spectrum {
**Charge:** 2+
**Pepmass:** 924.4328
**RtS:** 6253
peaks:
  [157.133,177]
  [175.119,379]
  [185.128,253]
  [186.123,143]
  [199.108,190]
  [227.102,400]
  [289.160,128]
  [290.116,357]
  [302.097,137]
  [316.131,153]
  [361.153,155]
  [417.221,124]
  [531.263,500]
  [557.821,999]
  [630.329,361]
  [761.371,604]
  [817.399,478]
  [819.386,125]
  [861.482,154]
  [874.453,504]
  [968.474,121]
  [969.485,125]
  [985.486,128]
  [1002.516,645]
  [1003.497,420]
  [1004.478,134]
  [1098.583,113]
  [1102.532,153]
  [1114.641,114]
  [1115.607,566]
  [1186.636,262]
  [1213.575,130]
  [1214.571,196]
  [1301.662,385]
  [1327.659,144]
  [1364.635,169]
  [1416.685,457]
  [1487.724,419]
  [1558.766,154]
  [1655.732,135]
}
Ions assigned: 175.119 -> y1; 289.160 -> y2; 417.221 -> y3; 531.263 -> y4; 630.329 -> y5; 761.371 -> y6; 874.453 -> y7; 1002.516 -> y8; 1115.607 -> y9; 1186.636 -> y10; 1301.662 -> y11; 1416.685 -> y12; 1487.724 -> y13; 1558.766 -> y14; 290.116 -> b3; 361.153 -> b4; 985.486 -> y8-17; 1098.583 -> y9-17; 1655.732 -> b16-18; 157.133 -> AL-28 internal; 185.128 -> AL internal; 302.097 -> ADD internal
Peptide matches:
- TGMAADDALQLMVNQNR, 0.90
Modified residues: none
Formula: C74H126N24O27S2
Monoisotopic mass: 1846.8666 Da
Precursor error: -8.4 ppm
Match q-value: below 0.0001
Protein: D-beta-hydroxybutyrate dehydrogenase (bdh-2, Q5LPM5)
Location: 197-213
Order taken from the database: T1-M3

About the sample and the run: The study covers Alteromonas macleodii and Ruegeria pomeroyi DSS-3. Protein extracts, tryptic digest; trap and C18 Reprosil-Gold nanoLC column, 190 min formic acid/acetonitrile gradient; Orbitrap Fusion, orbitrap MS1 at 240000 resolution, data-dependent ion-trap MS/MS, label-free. Experimental condition: strain: DSS-3; material: cells; medium: acetate. Digestion of the proteins employed trypsin. Spectra from Orbitrap Fusion.